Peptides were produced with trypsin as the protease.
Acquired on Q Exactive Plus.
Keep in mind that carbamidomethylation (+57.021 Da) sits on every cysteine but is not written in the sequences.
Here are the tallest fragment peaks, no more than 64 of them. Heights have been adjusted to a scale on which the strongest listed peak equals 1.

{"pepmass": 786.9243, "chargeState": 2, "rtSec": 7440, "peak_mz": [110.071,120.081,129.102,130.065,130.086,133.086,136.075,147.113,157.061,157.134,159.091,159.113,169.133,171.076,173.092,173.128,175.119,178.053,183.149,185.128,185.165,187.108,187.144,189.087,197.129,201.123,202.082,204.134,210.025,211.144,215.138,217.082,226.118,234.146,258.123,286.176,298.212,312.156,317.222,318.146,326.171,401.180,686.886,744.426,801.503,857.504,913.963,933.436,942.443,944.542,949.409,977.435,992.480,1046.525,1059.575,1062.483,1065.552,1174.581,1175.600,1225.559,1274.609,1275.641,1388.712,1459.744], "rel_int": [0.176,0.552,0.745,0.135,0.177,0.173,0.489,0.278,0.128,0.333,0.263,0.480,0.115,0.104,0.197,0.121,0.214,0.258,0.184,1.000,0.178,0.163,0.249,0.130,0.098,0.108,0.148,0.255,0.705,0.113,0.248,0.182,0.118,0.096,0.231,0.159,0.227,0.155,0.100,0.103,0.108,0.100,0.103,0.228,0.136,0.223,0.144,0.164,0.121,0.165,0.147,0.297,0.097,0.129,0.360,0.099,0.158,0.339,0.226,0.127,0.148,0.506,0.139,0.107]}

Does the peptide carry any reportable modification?
Yes, the peptide has deamidation on N6.

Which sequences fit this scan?
  IALTDN[Deamidated]SIVEQALGK 99%

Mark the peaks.
147.113 is y1, 204.134 is y2, 317.222 is y3, 744.426 is y7, 857.504 is y8, 944.542 is y9, 1059.575 is y10, 1174.581 is y11, 1275.641 is y12, 1388.712 is y13, 1459.744 is y14, 185.128 is b2, 298.212 is b3, 129.102 is y1-H2O, 130.086 is y1-NH3, 187.108 is y2-NH3, 157.134 is a2, 286.176 is internal-ALT